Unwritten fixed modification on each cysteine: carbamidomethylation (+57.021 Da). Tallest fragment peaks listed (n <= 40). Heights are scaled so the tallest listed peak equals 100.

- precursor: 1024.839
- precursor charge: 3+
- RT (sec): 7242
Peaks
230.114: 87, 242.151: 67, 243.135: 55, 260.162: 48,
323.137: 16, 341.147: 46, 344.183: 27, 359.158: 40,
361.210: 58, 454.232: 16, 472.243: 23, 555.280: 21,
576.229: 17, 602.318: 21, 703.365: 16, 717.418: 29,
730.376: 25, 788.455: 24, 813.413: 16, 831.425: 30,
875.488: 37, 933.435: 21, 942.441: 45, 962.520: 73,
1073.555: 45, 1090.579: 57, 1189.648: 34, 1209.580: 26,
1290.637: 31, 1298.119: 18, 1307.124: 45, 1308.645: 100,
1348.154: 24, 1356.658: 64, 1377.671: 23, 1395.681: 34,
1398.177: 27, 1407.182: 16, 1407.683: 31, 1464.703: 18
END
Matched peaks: 230.114 int TQ; 242.151 y2-H2O; 243.135 y2-NH3; 260.162 y2; 341.147 b3-H2O; 344.183 y3-NH3; 359.158 b3; 361.210 y3; 454.232 b4-H2O; 472.243 b4; 555.280 b5-H2O; 717.418 y6; 788.455 y7; 875.488 y8; 933.435 b17-H2O++; 942.441 b17++; 962.520 y9; 1073.555 y10-NH3; 1090.579 y10; 1189.648 y11; 1209.580 b10; 1290.637 b11-H2O; 1298.119 b24-H2O++; 1307.124 b24++; 1308.645 b11; 1348.154 b25-NH3++; 1356.658 b25++; 1377.671 b12-H2O; 1395.681 b12; 1398.177 b26-H2O++; 1407.182 b26++; 1407.683 b26++ 13C; 1464.703 b13-H2O
Putative peptide: ETQITQIEHEVSSSGQEVQSSAKEVTQL (confidence 99%)
Modifications: none
Theoretical neutral mass: 3071.4895 Da
From protein: Keratin, type I cytoskeletal 9 (KRT9, P35527)
Stretches of unproven order: E1-Q3, T5-E10, S13-E17, K23-E24, Q27-L28

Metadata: Source species: Homo sapiens. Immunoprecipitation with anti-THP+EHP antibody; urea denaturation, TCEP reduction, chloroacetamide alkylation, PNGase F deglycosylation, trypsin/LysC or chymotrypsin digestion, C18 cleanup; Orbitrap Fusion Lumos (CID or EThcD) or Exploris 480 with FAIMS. Experimental condition: method: Orbitrap Fusion Lumos, chymotrypsin digest, EThcD. Proteins were cut into peptides with chymotrypsin. Peptides were fragmented with HCD.